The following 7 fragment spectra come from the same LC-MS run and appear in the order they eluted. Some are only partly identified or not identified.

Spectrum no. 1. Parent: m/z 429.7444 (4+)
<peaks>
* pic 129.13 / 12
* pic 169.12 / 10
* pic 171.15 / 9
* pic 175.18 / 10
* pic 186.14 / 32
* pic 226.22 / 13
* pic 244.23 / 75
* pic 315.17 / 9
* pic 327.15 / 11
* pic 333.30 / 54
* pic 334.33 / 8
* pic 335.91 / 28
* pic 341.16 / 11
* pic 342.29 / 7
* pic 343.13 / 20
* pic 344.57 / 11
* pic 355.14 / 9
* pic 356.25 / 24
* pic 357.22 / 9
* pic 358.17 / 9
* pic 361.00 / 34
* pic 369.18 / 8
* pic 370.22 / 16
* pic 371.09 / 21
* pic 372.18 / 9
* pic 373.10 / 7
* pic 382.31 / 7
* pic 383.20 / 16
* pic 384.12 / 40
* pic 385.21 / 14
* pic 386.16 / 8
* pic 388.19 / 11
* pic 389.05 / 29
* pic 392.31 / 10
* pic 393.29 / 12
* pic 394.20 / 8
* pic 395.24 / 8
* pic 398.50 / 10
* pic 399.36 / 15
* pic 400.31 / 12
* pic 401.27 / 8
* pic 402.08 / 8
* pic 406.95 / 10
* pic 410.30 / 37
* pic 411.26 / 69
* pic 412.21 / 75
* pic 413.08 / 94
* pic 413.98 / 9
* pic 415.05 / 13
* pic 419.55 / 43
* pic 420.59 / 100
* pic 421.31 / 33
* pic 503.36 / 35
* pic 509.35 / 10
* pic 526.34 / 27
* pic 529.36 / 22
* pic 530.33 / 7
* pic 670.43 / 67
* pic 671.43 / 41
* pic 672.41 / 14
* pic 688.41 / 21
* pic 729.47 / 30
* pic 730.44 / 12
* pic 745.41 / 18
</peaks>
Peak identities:
503.36	y(4)
688.41	y(11)++
745.41	y(12)++ +N
341.16	b(3) +LLN
420.59	b(7)++
129.13	y(1)-H2O
411.26	b(7)-H2O++
Proposed peptide: LLNIQ[+0.9840]QQLTC[+57.0215]SLRK - outside chance; alternatively LLNIQQ[+0.9840]QLTC[+57.0215]SLRK - outside chance; alternatively LLN[+0.9840]IQQQLTC[+57.0215]SLRK - outside chance

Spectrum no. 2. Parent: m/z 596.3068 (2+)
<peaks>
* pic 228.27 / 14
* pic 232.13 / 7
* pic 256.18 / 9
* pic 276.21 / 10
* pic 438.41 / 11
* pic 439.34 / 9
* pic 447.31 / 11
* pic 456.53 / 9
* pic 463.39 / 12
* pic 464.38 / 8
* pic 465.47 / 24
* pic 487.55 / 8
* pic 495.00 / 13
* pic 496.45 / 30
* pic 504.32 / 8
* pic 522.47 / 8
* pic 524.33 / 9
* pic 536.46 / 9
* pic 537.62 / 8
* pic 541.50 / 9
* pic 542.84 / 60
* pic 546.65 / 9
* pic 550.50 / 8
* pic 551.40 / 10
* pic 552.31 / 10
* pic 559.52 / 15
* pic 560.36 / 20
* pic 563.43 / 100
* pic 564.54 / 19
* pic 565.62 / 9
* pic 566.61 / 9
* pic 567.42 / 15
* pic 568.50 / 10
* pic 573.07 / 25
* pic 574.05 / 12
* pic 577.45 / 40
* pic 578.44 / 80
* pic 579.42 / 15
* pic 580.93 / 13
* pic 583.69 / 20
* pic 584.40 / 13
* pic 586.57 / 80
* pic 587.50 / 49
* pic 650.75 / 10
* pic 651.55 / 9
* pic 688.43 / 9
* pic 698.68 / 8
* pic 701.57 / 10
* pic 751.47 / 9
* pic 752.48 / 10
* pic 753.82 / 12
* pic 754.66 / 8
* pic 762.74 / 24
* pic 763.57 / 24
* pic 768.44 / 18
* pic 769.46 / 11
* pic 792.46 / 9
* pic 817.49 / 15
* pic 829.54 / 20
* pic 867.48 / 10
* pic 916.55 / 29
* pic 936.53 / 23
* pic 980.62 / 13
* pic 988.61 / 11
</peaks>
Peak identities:
447.31	y(4)
560.36	y(5) +L
688.43	y(6) +Q
817.49	y(7) +E
228.27	b(2) +[+27.9949]-AQ
504.32	b(4) +FE
988.61	b(8)
Proposed peptide: [+27.9949]-AQFEQLKDGK - uncertain; alternatively FQVEQIGENK - outside chance

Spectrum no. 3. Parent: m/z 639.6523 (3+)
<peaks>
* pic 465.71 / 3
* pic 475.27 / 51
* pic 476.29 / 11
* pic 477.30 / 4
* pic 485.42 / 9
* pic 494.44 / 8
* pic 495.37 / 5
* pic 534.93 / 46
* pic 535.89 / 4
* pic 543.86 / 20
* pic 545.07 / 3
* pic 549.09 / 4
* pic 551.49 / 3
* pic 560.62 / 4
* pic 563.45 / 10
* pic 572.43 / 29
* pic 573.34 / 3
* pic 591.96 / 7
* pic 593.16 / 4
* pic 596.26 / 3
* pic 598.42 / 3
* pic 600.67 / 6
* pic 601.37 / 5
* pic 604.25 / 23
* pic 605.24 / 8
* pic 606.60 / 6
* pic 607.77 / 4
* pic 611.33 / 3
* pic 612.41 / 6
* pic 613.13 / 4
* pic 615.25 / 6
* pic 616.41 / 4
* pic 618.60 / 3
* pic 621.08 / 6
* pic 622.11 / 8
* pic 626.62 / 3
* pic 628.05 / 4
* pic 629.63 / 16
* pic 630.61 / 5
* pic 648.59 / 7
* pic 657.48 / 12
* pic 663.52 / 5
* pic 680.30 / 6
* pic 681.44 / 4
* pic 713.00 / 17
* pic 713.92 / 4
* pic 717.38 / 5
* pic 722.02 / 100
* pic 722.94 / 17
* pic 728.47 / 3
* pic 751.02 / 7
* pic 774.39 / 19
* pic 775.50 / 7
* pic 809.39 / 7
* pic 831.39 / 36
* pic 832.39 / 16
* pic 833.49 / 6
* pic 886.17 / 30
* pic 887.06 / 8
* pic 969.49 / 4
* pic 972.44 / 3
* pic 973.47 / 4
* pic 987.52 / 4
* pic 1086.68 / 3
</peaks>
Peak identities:
475.27	y(4)
604.25	y(5) +E
717.38	y(6) +L
774.39	y(7) +G
831.39	y(8) +G
465.71	y(9)++ +V
987.52	b(9)
543.86	b(10)++ +V
572.43	b(11)++ +G
657.48	b(13)++ +GL
722.02	b(14)++ +E
886.17	b(17)++ +PGC[+71.0371]
969.49	b(9)-H2O
485.42	b(9)-H2O++
534.93	b(10)-H2O++
563.45	b(11)-H2O++
713.00	b(14)-H2O++
476.29	y(4) M+1
605.24	y(5) M+1
775.50	y(7) M+1
832.39	y(8) M+1
Proposed peptide: VRGEESEVTVGGLEPGC[+71.0371]K - outside chance

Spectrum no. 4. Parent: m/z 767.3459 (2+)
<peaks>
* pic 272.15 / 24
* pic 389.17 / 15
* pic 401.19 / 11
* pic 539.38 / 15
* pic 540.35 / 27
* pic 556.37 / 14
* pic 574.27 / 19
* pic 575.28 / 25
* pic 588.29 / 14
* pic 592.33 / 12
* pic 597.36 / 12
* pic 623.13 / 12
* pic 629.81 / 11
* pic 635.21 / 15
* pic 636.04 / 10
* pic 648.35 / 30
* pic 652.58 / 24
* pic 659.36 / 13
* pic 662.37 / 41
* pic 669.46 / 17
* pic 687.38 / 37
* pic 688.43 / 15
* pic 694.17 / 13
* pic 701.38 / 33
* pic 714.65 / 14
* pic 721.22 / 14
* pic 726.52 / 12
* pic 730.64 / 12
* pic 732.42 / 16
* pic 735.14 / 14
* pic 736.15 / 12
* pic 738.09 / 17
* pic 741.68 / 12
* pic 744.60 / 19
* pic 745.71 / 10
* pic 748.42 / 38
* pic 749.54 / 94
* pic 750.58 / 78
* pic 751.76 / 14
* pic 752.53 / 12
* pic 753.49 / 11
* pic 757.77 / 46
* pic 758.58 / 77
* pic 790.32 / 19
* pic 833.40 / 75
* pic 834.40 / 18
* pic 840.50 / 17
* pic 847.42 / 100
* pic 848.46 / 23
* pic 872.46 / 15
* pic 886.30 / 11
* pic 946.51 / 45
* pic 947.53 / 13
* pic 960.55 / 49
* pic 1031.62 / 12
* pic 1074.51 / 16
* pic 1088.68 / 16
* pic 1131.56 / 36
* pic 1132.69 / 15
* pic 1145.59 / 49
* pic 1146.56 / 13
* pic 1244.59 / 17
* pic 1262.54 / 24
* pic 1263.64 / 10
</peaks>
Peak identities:
272.15	y(2) +PR
401.19	y(3) +E
575.28	y(4) +C[+71.0371]
662.37	y(5) +S
790.32	y(6) +Q
847.42	y(7) +G
960.55	y(8) +L
1031.62	y(9) +A
1088.68	y(10) +G
1145.59	y(11) +G
629.81	y(12)++ +I
389.17	b(3) +C[+57.0215]DI
574.27	b(6) +GGA
687.38	b(7) +L
872.46	b(9) +GQ
1262.54	b(12) +SC[+71.0371]E
1244.59	b(12)-H2O
659.36	a(7)
758.58	precursor-H2O++
688.43	b(7) M+1
848.46	y(7) M+1
1146.56	y(11) M+1
1263.64	b(12) M+1
Proposed peptide: C[+57.0215]DIGGALGQSC[+71.0371]EPR - probable

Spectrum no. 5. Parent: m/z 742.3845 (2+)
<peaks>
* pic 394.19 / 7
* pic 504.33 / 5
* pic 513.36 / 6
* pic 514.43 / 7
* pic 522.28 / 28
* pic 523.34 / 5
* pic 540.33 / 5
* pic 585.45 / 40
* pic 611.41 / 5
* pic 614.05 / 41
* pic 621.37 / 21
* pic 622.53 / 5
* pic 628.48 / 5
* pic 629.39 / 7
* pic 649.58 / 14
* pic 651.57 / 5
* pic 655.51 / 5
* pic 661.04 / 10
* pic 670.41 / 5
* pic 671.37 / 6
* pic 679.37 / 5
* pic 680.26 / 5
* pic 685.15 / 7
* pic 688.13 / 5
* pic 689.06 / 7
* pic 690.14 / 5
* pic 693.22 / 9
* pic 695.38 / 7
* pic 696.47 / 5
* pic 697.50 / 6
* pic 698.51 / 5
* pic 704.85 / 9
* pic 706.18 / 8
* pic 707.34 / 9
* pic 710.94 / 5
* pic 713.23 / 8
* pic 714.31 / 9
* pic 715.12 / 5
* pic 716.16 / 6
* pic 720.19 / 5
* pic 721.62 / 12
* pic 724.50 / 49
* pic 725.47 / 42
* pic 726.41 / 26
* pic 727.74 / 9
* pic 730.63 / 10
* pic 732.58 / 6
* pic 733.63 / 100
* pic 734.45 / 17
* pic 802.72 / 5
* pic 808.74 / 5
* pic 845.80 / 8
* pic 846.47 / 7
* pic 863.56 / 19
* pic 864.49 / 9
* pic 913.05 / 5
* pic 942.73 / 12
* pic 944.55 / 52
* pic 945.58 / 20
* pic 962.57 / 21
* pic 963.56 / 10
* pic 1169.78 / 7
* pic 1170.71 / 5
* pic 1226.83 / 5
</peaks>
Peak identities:
621.37	y(5)
734.45	y(6) +L
944.55	y(8) +PL
1169.78	y(10) +PQ
585.45	y(10)++
1226.83	y(11) +G
614.05	y(11)++
649.58	y(12)++ +A
693.22	y(13)++ +S
540.33	b(6)
863.56	b(9) +PLL
962.57	b(10) +V
504.33	y(4)-H2O
846.47	b(9)-NH3
522.28	y(4) or b(6)-H2O
733.63	precursor-H2O++
622.53	y(5) M+1
864.49	b(9) M+1
963.56	b(10) M+1
1170.71	y(10) M+1
Proposed peptide: [+27.9949]-ASAGPQPLLVQSC[+57.0215]K - favoured; alternatively AS[+27.9949]AGPQPLLVQSC[+57.0215]K - outside chance

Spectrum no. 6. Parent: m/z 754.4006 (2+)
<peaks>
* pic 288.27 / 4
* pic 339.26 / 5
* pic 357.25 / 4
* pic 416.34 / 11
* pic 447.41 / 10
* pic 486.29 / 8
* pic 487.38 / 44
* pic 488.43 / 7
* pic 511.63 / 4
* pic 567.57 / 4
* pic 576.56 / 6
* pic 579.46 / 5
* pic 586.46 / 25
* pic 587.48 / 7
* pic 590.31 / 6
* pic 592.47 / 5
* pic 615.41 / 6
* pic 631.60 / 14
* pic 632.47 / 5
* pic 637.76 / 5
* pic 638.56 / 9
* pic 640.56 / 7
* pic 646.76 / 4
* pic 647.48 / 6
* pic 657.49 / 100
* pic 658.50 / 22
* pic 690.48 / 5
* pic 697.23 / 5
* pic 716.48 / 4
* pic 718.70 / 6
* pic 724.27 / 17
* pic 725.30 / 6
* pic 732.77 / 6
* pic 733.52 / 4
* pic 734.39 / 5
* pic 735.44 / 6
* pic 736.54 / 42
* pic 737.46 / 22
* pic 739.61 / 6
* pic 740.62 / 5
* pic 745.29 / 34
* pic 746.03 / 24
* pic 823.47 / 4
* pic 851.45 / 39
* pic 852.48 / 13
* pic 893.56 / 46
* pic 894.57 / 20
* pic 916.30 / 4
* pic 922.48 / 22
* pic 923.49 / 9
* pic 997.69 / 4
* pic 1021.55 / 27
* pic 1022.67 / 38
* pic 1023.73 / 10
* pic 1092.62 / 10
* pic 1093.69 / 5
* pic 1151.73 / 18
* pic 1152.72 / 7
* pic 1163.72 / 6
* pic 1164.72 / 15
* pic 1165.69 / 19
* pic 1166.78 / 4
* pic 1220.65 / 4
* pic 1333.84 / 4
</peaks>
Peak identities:
288.27	y(2) +LR
416.34	y(3) +Q
487.38	y(4) +A
586.46	y(5) +V
657.49	y(6) +A
893.56	y(8) +HV
447.41	y(8)++
1022.67	y(9) +E
1151.73	y(10) +E
576.56	y(10)++
357.25	b(3) +[+27.9949]-SLQ
486.29	b(4) +E
615.41	b(5) +E
851.45	b(7) +HV
922.48	b(8) +A
1021.55	b(9) +V
1092.62	b(10) +A
1220.65	b(11) +Q
1333.84	b(12) +L
739.61	y(7)-NH3
631.60	y(11)-H2O++
339.26	b(3)-H2O
734.39	b(6)-H2O
735.44	b(6)-NH3
823.47	a(7)
745.29	precursor-H2O++
488.43	y(4) M+1
658.50	y(6) M+1
852.48	b(7) M+1
894.57	y(8) M+1
923.49	b(8) M+1
1023.73	y(9) M+1
1093.69	b(10) M+1
1152.72	y(10) M+1
Proposed peptide: [+27.9949]-SLQEEHVAVAQLR - favoured; alternatively S[+27.9949]LQEEHVAVAQLR - outside chance

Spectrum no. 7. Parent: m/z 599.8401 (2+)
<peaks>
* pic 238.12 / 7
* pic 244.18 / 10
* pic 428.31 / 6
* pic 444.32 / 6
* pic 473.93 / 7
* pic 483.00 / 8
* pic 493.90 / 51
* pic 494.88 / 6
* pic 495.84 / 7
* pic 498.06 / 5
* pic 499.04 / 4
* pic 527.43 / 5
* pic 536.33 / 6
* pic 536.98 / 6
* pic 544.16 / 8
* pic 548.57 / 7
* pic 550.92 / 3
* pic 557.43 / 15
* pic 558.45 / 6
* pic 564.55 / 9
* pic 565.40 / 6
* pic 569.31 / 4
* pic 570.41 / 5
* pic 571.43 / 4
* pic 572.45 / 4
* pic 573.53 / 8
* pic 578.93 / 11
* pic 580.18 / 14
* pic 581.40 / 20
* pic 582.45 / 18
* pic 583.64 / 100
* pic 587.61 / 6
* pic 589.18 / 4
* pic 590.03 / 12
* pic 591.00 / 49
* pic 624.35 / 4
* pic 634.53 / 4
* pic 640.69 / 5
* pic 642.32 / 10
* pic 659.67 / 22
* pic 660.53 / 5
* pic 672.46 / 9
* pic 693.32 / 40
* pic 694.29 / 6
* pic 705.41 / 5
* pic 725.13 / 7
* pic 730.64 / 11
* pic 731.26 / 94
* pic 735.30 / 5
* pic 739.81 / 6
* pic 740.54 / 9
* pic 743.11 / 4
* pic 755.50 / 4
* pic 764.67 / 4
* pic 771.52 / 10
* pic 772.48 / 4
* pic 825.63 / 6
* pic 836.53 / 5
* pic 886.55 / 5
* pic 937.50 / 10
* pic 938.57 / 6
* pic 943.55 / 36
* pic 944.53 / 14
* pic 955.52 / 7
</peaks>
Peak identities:
244.18	y(2) +PK
444.32	y(4) +SL
557.43	y(5) +I
672.46	y(6) +D
771.52	y(7) +V
886.55	y(8) +D
943.55	y(9) +G
536.33	y(10)++ +K
428.31	b(4)
642.32	b(6) +VD
755.50	b(7) +I
955.52	b(9) +SL
238.12	b(2)-H2O
624.35	b(6)-H2O
937.50	b(9)-H2O
591.00	precursor-H2O++
558.45	y(5) M+1
772.48	y(7) M+1
944.53	y(9) M+1
Proposed peptide: [+27.9949]-VKGDVDISLPK - probable

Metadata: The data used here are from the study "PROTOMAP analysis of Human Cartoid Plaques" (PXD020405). The sample was prepared from Homo sapiens. The sample: material: carotid atherosclerotic plaque tissue; clinical group: carotid atherosclerosis; method: SDS-PAGE in-gel tryptic digest, label-free LC-MS/MS; fraction: gel band 1. Proteolysis was carried out with trypsin. Peptides were fragmented with CID. Low-resolution MS/MS; allow 0.5 m/z on fragment masses.